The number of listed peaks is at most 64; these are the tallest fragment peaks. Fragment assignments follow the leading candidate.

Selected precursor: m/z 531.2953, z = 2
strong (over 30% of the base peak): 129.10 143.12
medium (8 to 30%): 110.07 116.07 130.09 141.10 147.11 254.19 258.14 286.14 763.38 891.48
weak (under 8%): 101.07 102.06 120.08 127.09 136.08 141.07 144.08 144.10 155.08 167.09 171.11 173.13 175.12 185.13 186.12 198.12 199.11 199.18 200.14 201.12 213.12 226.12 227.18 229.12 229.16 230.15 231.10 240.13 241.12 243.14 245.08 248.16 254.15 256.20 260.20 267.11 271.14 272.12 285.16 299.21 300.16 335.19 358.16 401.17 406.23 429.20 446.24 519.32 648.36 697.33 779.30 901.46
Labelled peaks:
147.11: y1
248.16: y2
335.19: y3
406.23: y4
519.32: y5
648.36: y6
763.38: y7
891.48: y8
446.24: y8++
171.11: b1
299.21: b2
129.10: y1-H2O
130.09: y1-NH3
230.15: y2-H2O
143.12: a1
358.16: DEL internal
429.20: DELA internal
102.06: imm. E
Potential peptides:
* [+57.0215]-LKDELASTK - strong
Monoisotopic mass: 1060.5764 Da
Precursor error: -0.4 ppm
From protein: B-cell receptor-associated protein 31 (BCAP31, P51572)
Species: Homo sapiens
Observed mass: 1060.576 Da
Order taken from the database: none

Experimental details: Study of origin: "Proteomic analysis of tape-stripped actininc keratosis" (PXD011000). This sample is of Homo sapiens origin. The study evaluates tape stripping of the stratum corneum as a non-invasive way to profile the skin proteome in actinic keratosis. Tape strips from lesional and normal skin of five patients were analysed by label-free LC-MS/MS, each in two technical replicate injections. Experimental condition: material: skin stratum corneum (tape strip); clinical group: actinic keratosis lesion. Digestion was done with trypsin. Instrument: Q Exactive; fragmentation: HCD.